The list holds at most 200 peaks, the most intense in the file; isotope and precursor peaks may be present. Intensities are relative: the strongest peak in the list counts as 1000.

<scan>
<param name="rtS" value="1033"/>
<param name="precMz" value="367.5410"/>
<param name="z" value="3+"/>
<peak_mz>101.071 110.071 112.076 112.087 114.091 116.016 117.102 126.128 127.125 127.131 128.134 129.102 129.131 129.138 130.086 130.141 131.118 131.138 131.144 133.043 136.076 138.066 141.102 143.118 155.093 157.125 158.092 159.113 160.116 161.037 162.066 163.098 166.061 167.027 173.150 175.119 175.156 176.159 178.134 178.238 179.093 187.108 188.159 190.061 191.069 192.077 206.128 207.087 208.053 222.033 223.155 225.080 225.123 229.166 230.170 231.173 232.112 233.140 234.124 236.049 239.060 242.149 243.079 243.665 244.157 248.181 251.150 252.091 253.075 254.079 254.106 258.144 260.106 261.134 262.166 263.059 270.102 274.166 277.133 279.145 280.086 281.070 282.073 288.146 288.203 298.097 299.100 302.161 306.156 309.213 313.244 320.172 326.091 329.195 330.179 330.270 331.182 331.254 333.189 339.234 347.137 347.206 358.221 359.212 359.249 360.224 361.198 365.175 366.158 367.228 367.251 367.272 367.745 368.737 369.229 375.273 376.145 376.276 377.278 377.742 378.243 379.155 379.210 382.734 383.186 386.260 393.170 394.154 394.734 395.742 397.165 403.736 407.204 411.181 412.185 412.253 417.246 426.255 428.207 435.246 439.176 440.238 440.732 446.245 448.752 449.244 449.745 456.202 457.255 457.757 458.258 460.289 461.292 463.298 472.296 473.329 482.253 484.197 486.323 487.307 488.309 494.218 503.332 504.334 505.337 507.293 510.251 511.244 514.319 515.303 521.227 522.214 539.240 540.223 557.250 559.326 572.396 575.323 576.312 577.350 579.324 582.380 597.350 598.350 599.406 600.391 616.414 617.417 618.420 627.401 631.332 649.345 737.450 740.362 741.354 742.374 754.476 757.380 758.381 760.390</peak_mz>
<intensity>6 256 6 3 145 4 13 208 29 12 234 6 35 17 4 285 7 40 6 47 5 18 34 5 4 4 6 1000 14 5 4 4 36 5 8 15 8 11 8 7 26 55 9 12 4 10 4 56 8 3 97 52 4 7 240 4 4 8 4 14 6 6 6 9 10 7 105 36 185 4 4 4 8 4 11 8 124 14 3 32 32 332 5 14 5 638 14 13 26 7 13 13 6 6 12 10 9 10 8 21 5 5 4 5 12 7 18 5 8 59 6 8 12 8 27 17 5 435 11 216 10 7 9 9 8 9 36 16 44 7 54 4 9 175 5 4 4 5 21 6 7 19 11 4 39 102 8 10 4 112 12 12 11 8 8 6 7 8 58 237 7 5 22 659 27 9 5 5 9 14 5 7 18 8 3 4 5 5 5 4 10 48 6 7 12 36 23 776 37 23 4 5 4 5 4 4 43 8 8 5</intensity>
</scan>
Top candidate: SVC[+57.0215]HLQK[+229.1629]
Confidence in the match: firm, 99%
Elemental formula: C44[13C]4H82N13[15N]O13S; Error: +0.1 ppm; Matched intensity: 75%; Precursor neutral mass: 1099.601 Da
Assignments:
m/z 376.28: y1
m/z 504.33: y2
m/z 617.42: y3
m/z 309.21: y3++
m/z 754.48: y4
m/z 377.74: y4++
m/z 457.76: y5++
m/z 507.29: y6++
m/z 187.11: b2
m/z 347.14: b3
m/z 484.20: b4
m/z 359.25: y1-NH3
m/z 486.32: y2-H2O
m/z 487.31: y2-NH3
m/z 244.16: y2-NH3++
m/z 599.41: y3-H2O
m/z 600.39: y3-NH3
m/z 737.45: y4-NH3
m/z 369.23: y4-NH3++
m/z 449.24: y5-NH3++
m/z 159.11: a2
m/z 456.20: a4
m/z 223.16: internal HL-CO
m/z 232.11: internal VC[+57.0215]-CO
m/z 242.15: internal LQ
m/z 251.15: internal HL
m/z 260.11: internal VC[+57.0215]
m/z 270.10: internal C[+57.0215]H-CO
m/z 298.10: internal C[+57.0215]H
m/z 379.21: internal HLQ
m/z 397.17: internal VC[+57.0215]H
m/z 411.18: internal C[+57.0215]HL
m/z 510.25: internal VC[+57.0215]HL
m/z 539.24: internal C[+57.0215]HLQ
m/z 101.07: imm(Q)
m/z 110.07: imm(H)
m/z 133.04: imm(C(cam))
m/z 230.17: cleaved tag
m/z 126.13: reporter
m/z 127.13: reporter
m/z 127.13: reporter
m/z 128.13: reporter
m/z 129.13: reporter
m/z 129.14: reporter
m/z 130.14: reporter
m/z 131.14: reporter
m/z 131.14: reporter
m/z 160.12: a2 13C
m/z 231.17: cleaved tag 13C
m/z 299.10: internal C[+57.0215]H 13C
m/z 377.28: y1 13C
m/z 378.24: y4++ 13C
m/z 412.19: internal C[+57.0215]HL 13C
m/z 449.75: y5-NH3++ 13C
m/z 458.26: y5++ 13C
m/z 488.31: y2-NH3 13C
m/z 505.34: y2 13C
m/z 618.42: y3 13C

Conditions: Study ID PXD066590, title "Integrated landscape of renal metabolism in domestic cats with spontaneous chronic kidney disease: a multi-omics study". The analysed material came from Felis catus. Experimental condition: material: kidney medulla. The peptides result from digestion with trypsin. The measurements were made on Orbitrap Fusion Lumos.